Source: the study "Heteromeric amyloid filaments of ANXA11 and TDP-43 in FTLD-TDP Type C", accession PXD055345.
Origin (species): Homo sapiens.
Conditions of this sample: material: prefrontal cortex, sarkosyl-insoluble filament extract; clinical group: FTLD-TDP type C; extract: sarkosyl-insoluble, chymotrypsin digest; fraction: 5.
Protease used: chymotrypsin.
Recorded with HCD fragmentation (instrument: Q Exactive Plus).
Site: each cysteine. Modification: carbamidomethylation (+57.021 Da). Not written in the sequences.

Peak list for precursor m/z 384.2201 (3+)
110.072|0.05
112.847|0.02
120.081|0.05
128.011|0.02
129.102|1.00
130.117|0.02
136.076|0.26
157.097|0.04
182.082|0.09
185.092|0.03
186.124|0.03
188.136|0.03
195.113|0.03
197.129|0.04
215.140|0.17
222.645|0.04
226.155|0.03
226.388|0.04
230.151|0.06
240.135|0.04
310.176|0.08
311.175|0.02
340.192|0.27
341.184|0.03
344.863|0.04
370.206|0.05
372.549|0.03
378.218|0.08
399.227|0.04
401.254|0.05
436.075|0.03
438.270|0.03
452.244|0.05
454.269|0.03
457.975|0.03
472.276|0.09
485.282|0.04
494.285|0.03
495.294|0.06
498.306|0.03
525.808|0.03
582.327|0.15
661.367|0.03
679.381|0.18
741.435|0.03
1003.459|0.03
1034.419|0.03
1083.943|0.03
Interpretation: TKELPSGKKY (0.99)
Mods: none; Molecular formula: C52H87N13O16; Theoretical neutral mass: 1149.6394 Da; Precursor mass error: -0.8 ppm; From protein: Peroxiredoxin-6 (PRDX6, P30041); Position in protein: 208-217; Organism: Homo sapiens; Precursor neutral mass: 1149.638 Da; Stretches of unproven order: T1-K2, E3-L4
Interpreted peaks:
110.072|0.05 unknown
112.847|0.02 unknown
120.081|0.05 unknown
128.011|0.02 unknown
129.102|1.00 unknown
130.117|0.02 unknown
136.076|0.26 imm(Y)
157.097|0.04 int(PS-CO)
182.082|0.09 y1
185.092|0.03 int(PS)
186.124|0.03 int(GK)
188.136|0.03 unknown
195.113|0.03 unknown
197.129|0.04 unknown
215.140|0.17 unknown
222.645|0.04 unknown
226.155|0.03 unknown
226.388|0.04 unknown
230.151|0.06 b2
240.135|0.04 unknown
310.176|0.08 y2
311.175|0.02 unknown
340.192|0.27 y6++
341.184|0.03 b3-H2O
344.863|0.04 unknown
370.206|0.05 int(PSGK)
372.549|0.03 unknown
378.218|0.08 precursor-H2O+++
399.227|0.04 unknown
401.254|0.05 int(SGKK)
436.075|0.03 unknown
438.270|0.03 y3
452.244|0.05 y8-H2O++
454.269|0.03 b4-H2O
457.975|0.03 unknown
472.276|0.09 b4
485.282|0.04 b9++
494.285|0.03 unknown
495.294|0.06 y4
498.306|0.03 int(PSGKK)
525.808|0.03 unknown
582.327|0.15 y5
661.367|0.03 y6-H2O
679.381|0.18 y6
741.435|0.03 unknown
1003.459|0.03 unknown
1034.419|0.03 unknown
1083.943|0.03 unknown